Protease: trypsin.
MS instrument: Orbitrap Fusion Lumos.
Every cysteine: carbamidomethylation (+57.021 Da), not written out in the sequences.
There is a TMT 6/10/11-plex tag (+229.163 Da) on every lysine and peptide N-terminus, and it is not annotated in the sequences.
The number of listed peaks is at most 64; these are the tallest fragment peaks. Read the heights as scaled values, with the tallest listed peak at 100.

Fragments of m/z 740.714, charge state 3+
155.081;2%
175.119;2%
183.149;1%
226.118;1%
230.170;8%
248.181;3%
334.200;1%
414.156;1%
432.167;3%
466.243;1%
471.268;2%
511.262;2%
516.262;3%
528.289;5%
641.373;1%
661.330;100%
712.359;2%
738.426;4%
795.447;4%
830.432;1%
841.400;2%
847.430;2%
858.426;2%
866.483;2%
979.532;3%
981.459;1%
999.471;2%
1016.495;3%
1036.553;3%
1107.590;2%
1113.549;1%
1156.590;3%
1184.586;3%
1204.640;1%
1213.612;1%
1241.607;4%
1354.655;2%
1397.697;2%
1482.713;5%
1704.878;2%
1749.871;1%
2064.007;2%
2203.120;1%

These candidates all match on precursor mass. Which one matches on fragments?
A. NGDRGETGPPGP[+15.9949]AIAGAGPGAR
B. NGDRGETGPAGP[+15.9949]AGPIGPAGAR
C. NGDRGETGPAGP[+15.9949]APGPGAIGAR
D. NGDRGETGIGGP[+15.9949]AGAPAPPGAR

Option B.

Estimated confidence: good, 90%
Fragment assignments: y1 at 175.12; internal GPA at 226.12; tag ion at 230.17; y5 at 471.27; y6-NH3 at 511.26; b3 at 516.26; y6 at 528.29; y7 at 641.37; b5-NH3 at 712.36; y8 at 738.43; y9 at 795.45; a6 at 830.43; b6-NH3 at 841.40; b6 at 858.43; y10 at 866.48; y11 at 979.53; b8-NH3 at 999.47; b8 at 1016.50; y12 at 1036.55; y13 at 1107.59; b9 at 1113.55; a10 at 1156.59; b10 at 1184.59; y14 at 1204.64; a11 at 1213.61; b11 at 1241.61; b12 at 1354.66; b14 at 1482.71; y19 at 1704.88; b17 at 1749.87